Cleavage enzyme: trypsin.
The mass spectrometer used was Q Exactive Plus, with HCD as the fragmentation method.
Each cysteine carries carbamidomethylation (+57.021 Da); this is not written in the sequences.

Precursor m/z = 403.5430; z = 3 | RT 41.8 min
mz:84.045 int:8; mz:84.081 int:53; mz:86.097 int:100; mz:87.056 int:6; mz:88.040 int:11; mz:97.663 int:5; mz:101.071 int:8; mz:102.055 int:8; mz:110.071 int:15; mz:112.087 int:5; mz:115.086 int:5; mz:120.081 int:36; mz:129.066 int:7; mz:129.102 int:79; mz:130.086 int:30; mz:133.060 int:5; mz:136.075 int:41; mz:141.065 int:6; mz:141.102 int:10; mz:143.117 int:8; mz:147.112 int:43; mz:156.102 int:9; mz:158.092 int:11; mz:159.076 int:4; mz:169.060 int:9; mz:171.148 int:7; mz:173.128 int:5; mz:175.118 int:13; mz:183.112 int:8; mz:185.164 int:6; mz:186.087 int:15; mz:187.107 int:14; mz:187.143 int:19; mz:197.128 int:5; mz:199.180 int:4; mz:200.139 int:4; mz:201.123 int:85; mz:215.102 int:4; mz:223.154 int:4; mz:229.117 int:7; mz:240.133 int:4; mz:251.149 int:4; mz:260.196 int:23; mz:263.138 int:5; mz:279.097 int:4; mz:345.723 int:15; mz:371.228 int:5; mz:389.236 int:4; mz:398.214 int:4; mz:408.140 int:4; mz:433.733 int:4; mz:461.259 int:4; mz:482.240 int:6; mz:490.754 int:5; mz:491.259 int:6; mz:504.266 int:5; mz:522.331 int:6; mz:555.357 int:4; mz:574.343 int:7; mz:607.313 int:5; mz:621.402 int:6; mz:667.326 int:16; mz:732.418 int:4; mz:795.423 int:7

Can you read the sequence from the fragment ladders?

For the precursor at m/z 403.5430 in charge state 3+, the neutral mass is 1207.607 Da.

Starting from water plus a proton (19.018), the y series reads from the C-terminus:
y1 147.112: +128.094 = K
y2 260.196: +113.084 = L/I
y3 389.236: +129.040 = E
y4 504.266: +115.030 = D
y5 667.326: +163.060 = Y
y6 795.423: +128.097 = K
Taking the last y ion from MH+ leaves 413.19 = a gap, left open

From these steps alone: <gap 413.19>KYDELK. I and L are not distinguished.

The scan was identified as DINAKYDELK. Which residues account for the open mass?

DINA accounts for the 413.19 gap (calc. 413.191).
The peptide's calculated mass is 1207.608 Da.

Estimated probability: 99%
Peak assignments: 84.045 = imm. E-H2O, 84.081 = imm. K-NH3, 86.097 = imm. L/I, 87.056 = imm. N, 88.040 = a(1), 102.055 = imm. E, 129.102 = y(1)-H2O, 130.086 = y(1)-NH3, 136.075 = imm. Y, 147.112 = y(1), 158.092 = int(NA-CO), 186.087 = int(NA), 200.139 = int(AK), 201.123 = a(2), 229.117 = b(2), 260.196 = y(2), 263.138 = b(5)-NH3++, 279.097 = int(YD), 371.228 = y(3)-H2O, 389.236 = y(3), 398.214 = y(6)++, 408.140 = int(YDE), 433.733 = y(7)++, 482.240 = y(8)-NH3++, 490.754 = y(8)++, 491.259 = y(8)++ M+1, 504.266 = y(4), 667.326 = y(5), 795.423 = y(6)